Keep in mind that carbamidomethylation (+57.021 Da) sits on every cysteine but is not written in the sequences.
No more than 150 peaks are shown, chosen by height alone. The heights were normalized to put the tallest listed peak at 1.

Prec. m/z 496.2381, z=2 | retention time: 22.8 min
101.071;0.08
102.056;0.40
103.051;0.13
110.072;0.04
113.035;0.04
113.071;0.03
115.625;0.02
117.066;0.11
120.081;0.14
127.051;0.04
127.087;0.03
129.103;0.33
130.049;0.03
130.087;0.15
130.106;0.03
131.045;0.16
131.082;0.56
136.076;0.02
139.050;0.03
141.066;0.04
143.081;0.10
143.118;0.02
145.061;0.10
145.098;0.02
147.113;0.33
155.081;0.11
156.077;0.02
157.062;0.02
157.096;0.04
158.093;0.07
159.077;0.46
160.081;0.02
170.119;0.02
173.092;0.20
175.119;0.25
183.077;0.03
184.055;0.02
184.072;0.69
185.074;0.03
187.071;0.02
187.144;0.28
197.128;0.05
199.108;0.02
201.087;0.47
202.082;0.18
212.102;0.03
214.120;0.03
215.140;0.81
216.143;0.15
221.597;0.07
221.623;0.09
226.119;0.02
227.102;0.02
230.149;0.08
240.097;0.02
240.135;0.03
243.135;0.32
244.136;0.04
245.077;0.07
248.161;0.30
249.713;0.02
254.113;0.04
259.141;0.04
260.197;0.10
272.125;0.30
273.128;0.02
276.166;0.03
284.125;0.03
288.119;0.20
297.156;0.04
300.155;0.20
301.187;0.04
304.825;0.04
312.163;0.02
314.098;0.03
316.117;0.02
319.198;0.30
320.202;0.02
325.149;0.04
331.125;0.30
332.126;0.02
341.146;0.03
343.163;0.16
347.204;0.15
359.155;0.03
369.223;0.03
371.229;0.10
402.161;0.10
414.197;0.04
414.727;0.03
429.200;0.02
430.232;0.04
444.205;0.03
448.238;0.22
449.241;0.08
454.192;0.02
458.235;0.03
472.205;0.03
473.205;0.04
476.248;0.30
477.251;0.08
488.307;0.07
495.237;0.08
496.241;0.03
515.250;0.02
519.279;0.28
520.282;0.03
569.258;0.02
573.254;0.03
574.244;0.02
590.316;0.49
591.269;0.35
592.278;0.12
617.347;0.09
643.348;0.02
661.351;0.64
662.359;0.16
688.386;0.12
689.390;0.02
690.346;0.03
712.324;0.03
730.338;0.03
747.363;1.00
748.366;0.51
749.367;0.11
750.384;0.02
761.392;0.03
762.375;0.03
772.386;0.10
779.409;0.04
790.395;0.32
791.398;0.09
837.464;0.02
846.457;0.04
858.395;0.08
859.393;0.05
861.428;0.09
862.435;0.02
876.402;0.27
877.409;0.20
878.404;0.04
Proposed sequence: (+43.01)-SAEAAAEATK - 0.99
Mods: carbamylation on the N-terminus
Molecular formula: C39H66N12O18
Explained intensity: 39%
Source protein: Triokinase/FMN cyclase (TKFC, Q3LXA3)
Order not shown by the fragments: none
What each peak is: b2-H2O 184.07; y7 661.35; y6 590.32; immonium E 102.06; y1-H2O 129.10; y1 147.11; y8 790.40; y3 319.20; y2 248.16; b3 331.13; AEA internal 272.13; y5 519.28; y4 448.24; b2 202.08; y7 13C 662.36; b1 131.05; AEAA internal 343.16; y1-NH3 130.09; a1 103.05; b4 402.16; y8-H2O 772.39; y9 861.43; y8 13C 791.40; y4 13C 449.24; y2-H2O 230.15; AEA-H2O internal 254.11; y4-H2O 430.23; y3-H2O 301.19; b5 473.21; p++ 496.24; y5 13C 520.28; AAA internal 214.12; y1-H2O 13C 130.11; b2-H2O 13C 185.07; y3 13C 320.20; b3 13C 332.13; y7-H2O 643.35; y9 13C 862.44; AEA internal 13C 273.13

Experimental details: Sampled organism(s): Homo sapiens. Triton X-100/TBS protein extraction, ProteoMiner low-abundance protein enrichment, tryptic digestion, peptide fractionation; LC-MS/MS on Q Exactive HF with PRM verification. Conditions of this sample: material: liver tissue; method: LC-MS/MS, Q Exactive HF. The protease here was trypsin. Fragmentation was carried out by HCD.